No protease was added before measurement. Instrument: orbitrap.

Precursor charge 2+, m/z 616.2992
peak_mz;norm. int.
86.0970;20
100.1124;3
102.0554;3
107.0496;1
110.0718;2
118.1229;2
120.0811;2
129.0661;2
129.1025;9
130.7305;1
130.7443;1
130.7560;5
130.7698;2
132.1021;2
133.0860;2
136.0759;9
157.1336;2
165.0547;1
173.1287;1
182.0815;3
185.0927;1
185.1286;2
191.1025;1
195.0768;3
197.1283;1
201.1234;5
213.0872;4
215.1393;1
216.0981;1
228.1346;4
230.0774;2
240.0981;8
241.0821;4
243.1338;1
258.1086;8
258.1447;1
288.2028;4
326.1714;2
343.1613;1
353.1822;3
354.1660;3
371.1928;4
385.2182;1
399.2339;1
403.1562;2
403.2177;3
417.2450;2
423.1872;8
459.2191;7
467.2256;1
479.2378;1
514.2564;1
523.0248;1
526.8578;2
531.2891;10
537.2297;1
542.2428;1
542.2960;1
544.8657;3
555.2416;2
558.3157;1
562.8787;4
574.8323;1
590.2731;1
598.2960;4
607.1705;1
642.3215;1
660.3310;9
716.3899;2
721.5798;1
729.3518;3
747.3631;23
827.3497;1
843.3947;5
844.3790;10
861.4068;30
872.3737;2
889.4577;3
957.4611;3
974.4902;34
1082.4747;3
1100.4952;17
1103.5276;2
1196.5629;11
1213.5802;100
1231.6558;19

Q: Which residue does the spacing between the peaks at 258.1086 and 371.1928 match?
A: That is a gap of 113.0842, so it matches leucine or isoleucine (L/I) (residue mass 113.0841).

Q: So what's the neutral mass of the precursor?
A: Applying (m/z − 1.00728) × 2 yields 1230.584 Da.

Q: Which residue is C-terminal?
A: L/I, leucine or isoleucine.

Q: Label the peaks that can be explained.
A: 132.10 y1 | 288.20 y2 | 417.25 y3 | 531.29 y4 | 660.33 y5 | 747.36 y6 | 861.41 y7 | 974.49 y8 | 1103.53 y9 | 258.11 b2 | 371.19 b3 | 1100.50 b9 | 399.23 y3-H2O | 514.26 y4-NH3 | 642.32 y5-H2O | 729.35 y6-H2O | 843.39 y7-H2O | 844.38 y7-NH3 | 957.46 y8-NH3 | 479.24 y8-NH3++ | 240.10 b2-H2O | 241.08 b2-NH3 | 353.18 b3-H2O | 354.17 b3-NH3 | 467.23 b4-H2O | 555.24 b5-NH3 | 542.24 b9-NH3++ | 215.14 internal-EL-CO | 228.13 internal-LN | 243.13 internal-EL | 86.10 Imm-L/I | 102.06 Imm-E

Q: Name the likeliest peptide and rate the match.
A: QELNSENERL [99%]

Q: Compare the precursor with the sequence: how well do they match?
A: Taking 616.2993 as the calculated m/z, the error equals -0.2 ppm.

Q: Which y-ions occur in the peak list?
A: y1, y2, y3, y4, y5, y6, y7, y8 and y9.